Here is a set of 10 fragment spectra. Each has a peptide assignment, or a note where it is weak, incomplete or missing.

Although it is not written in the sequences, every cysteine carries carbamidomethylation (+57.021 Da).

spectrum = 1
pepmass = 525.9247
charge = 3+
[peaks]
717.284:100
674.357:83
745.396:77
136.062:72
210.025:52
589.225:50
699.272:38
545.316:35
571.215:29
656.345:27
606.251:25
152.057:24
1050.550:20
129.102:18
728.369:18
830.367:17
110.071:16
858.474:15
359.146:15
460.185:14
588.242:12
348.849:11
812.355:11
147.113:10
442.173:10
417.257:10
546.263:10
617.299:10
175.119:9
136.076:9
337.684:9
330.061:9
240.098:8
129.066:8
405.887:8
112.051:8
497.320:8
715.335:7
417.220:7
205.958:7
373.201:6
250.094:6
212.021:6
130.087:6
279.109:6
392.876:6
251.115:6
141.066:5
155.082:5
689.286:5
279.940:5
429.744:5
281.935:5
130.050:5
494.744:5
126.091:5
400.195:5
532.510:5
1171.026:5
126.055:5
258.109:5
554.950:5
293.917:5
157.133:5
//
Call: WQQQTASAEEQLR as its M+1 isotope, 40%
Marked peaks: y1 at 175.119, y5++ at 337.684, y6++ at 373.201, y4 at 545.316, y5-H2O at 656.345, y5 at 674.357, y6-NH3 at 728.369, y6 at 745.396

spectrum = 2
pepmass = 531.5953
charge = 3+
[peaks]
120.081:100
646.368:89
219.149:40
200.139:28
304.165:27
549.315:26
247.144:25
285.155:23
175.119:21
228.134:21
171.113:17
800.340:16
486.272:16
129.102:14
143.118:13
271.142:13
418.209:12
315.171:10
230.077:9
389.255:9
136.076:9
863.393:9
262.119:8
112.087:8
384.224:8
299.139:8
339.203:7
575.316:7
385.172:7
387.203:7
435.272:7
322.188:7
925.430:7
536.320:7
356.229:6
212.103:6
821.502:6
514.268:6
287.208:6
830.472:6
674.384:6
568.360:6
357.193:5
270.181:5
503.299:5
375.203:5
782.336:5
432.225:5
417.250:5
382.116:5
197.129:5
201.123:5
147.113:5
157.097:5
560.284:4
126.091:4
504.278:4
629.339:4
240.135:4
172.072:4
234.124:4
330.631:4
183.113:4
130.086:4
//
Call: K[Acetyl]VNN[Deamidated]ADDFPNLFR, 75%; alternatively K[Acetyl]VN[Deamidated]NADDFPNLFR, 10%
Marked peaks, assuming the first: imm R-NH3 at 112.087, imm F at 120.081, imm K(ac)-NH3 at 126.091, a1 at 143.118, y1 at 175.119, internal NL-CO at 200.139, internal PN at 212.103, internal NL at 228.134, internal NN[Deamidated] at 230.077, b2 at 270.181, y5-NH3++ at 315.171, y2 at 322.188, a3 at 356.229, internal NLF at 375.203, b3 at 384.224, y3 at 435.272, y4 at 549.315, y5-NH3 at 629.339, y5 at 646.368, b7-H2O at 782.336, b7 at 800.340

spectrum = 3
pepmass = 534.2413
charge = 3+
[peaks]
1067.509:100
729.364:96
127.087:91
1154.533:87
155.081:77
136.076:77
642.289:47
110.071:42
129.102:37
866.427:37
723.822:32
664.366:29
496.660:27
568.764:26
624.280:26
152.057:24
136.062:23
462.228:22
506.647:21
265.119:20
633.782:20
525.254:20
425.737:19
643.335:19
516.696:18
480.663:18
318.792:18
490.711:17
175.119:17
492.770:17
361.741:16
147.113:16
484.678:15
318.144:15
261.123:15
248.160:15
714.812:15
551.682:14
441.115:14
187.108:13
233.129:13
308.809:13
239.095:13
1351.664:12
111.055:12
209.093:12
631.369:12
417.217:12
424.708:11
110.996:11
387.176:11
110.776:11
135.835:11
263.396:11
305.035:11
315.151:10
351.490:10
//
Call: GPYESGSGHSSGLGH[Oxidation]R, 65%
Marked peaks: imm H at 110.071, a2 at 127.087, imm Y at 136.076, b2 at 155.081, y1 at 175.119, internal PY-CO at 233.129, internal PY at 261.123, b3 at 318.144, y8-H2O++ at 424.708, y9++ at 462.228, y11-H2O++ at 525.254, y12-H2O++ at 568.764, y13-NH3++ at 633.782, y13++ at 642.289, y14-H2O++ at 714.812, y14++ at 723.822, y7 at 729.364, y8 at 866.427, y11 at 1067.509, y12 at 1154.533

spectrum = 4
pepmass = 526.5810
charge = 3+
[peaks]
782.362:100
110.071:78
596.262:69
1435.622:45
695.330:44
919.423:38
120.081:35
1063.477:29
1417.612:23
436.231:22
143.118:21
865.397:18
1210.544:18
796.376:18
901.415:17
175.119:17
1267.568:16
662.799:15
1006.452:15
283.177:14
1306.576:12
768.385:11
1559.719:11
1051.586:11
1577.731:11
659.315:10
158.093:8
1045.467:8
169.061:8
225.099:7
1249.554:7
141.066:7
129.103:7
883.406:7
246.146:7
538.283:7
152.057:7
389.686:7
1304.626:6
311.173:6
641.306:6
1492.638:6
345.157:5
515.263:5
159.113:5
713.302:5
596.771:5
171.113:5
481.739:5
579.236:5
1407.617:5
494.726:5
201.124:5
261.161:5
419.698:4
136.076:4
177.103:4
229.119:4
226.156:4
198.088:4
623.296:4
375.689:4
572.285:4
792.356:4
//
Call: GLT[Dehydrated]GGFGSHSVCGGFR, 85%
Marked peaks: imm H at 110.071, imm F at 120.081, internal T[Dehydrated]G at 141.066, a2 at 143.118, y1-NH3 at 158.093, b2 at 171.113, y1 at 175.119, internal T[Dehydrated]GG at 198.088, internal SH at 225.099, a3 at 226.156, a4 at 283.177, b4 at 311.173, internal T[Dehydrated]GGF at 345.157, b9-H2O++ at 389.686, y4 at 436.231, y9-H2O++ at 494.726, b6 at 515.263, b7 at 572.285, y5-NH3 at 579.236, y5 at 596.262, y11-H2O++ at 596.771, b8-H2O at 641.306, b8 at 659.315, y13++ at 662.799, y6 at 695.330, a9 at 768.385, y7 at 782.362, b9 at 796.376, b10-H2O at 865.397, b10 at 883.406, y8-H2O at 901.415, y8 at 919.423, y9 at 1006.452, y10-H2O at 1045.467, y10 at 1063.477, y11 at 1210.544, y12-H2O at 1249.554, y12 at 1267.568, y13-H2O at 1306.576, y14 at 1407.617, parent at 1577.731

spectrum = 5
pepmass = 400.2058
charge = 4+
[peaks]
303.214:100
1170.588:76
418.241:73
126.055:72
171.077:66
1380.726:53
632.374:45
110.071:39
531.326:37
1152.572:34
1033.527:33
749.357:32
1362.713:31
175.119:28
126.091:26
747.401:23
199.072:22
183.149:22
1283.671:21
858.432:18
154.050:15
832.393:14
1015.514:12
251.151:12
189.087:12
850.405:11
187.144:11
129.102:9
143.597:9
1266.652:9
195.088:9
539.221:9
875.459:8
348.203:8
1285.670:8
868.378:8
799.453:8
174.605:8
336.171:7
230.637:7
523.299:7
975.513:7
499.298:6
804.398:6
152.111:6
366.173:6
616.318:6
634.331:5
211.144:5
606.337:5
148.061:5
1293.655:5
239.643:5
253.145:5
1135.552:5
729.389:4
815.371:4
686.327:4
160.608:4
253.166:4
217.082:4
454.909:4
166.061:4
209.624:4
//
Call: none found

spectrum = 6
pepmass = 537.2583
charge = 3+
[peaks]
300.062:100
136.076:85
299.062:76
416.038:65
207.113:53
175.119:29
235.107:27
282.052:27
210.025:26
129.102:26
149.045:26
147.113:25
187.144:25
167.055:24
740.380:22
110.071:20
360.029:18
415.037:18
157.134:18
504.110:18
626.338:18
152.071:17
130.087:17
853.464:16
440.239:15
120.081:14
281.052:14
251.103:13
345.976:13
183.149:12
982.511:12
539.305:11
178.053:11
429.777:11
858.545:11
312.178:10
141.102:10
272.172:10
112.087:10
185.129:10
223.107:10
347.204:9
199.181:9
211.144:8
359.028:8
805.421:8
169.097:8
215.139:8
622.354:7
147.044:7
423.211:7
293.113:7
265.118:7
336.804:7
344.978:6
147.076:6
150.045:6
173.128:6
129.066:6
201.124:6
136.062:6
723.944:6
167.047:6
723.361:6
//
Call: no reliable match

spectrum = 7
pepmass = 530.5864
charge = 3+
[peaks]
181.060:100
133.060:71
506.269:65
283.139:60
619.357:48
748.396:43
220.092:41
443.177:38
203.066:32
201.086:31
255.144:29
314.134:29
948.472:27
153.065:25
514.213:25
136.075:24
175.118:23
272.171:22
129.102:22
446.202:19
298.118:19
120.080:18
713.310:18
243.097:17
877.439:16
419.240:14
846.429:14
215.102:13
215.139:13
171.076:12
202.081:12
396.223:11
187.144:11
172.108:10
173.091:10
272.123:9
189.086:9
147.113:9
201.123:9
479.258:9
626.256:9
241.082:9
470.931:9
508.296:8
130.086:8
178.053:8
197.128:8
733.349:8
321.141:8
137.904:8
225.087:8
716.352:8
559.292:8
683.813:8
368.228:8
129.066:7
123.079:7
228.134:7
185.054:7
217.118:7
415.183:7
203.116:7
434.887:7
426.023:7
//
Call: [Acetyl]-AEAEAQAEELSFPR, 90%
Marked peaks: imm F at 120.080, y1 at 175.118, a2 at 215.102, b2-H2O at 225.087, b2 at 243.097, y2-NH3 at 255.144, internal AEA at 272.123, y2 at 272.171, b3 at 314.134, a4 at 415.183, y3 at 419.240, b4 at 443.177, y4 at 506.269, b5 at 514.213, y5 at 619.357, b7 at 713.310, y6 at 748.396, y7 at 877.439, y8 at 948.472

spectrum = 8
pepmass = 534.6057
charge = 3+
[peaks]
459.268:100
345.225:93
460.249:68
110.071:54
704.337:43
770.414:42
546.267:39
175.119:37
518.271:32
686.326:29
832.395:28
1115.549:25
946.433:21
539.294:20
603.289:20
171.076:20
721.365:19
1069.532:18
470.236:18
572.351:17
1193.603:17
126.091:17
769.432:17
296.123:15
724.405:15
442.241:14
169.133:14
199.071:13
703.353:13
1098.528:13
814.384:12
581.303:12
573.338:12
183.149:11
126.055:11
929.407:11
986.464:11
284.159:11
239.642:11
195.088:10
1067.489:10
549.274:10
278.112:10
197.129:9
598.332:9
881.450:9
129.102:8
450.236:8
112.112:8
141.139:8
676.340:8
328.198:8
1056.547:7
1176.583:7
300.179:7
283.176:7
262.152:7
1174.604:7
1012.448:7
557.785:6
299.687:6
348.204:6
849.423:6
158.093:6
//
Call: unidentified

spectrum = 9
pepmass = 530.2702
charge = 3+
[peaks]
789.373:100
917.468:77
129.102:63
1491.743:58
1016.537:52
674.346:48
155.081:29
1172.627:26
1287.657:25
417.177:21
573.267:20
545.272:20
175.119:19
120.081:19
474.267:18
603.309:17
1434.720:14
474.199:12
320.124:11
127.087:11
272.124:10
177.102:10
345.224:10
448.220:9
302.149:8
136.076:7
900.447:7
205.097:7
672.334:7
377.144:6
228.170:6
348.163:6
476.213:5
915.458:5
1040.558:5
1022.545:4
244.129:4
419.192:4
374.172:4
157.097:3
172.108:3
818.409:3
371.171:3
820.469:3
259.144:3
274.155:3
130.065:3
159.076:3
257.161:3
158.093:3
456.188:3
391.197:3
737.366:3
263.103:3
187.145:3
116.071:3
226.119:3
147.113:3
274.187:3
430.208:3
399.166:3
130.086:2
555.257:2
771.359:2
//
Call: PGFDGVVKDAEEAVR, 99%
Marked peaks: imm F at 120.081, a2 at 127.087, internal GV-CO at 129.102, b2 at 155.081, internal GV at 157.097, y1-NH3 at 158.093, y1 at 175.119, internal GF-CO at 177.102, internal GF at 205.097, internal VK at 228.170, internal KD at 244.129, y2-NH3 at 257.161, internal FD at 263.103, internal DGV at 272.124, a3 at 274.155, y2 at 274.187, b3 at 302.149, internal GFD at 320.124, y3 at 345.224, internal GFDG at 377.144, b4-H2O at 399.166, b4 at 417.177, internal FDGV at 419.192, b5-H2O at 456.188, b5 at 474.199, y4 at 474.267, a6 at 545.272, b6-H2O at 555.257, b6 at 573.267, y5 at 603.309, b7 at 672.334, y6 at 674.346, y14-H2O++ at 737.366, y7-H2O at 771.359, y7 at 789.373, y8-NH3 at 900.447, b9 at 915.458, y8 at 917.468, y9 at 1016.537, y11 at 1172.627, y12 at 1287.657, y13 at 1434.720, y14 at 1491.743

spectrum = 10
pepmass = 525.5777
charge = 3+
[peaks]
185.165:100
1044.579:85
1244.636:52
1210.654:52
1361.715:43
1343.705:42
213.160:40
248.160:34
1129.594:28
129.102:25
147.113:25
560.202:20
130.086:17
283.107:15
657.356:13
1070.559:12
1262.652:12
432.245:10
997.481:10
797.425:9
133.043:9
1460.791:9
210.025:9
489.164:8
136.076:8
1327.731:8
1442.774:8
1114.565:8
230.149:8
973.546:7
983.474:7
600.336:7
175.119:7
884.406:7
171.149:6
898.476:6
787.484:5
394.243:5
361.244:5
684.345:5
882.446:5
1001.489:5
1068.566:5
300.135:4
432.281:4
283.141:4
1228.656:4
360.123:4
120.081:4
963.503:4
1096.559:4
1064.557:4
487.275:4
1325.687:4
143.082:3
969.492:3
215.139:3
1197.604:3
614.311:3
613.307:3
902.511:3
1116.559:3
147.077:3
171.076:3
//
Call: [Delta:H(2)C(2)]-M[Oxidation]ADEAVCVGPAPTSK, 35%
Marked peaks: y1-H2O at 129.102, y1-NH3 at 130.086, imm C(cam) at 133.043, y1 at 147.113, b3 at 360.123, y4 at 432.245, b4 at 489.164, b5 at 560.202, y6 at 600.336, y7 at 657.356

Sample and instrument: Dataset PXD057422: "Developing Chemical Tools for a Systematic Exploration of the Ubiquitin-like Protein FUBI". Organism(s): Homo sapiens. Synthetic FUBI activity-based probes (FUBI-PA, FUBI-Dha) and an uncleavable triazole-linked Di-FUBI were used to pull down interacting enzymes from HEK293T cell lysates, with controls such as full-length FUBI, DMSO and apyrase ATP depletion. Enzymatic digestion was performed using trypsin. The mass spectrometer used for acquisition was Orbitrap Exploris 480. These are deconvoluted peaks, so an ion of higher charge, the precursor included, can appear at its 1+ m/z.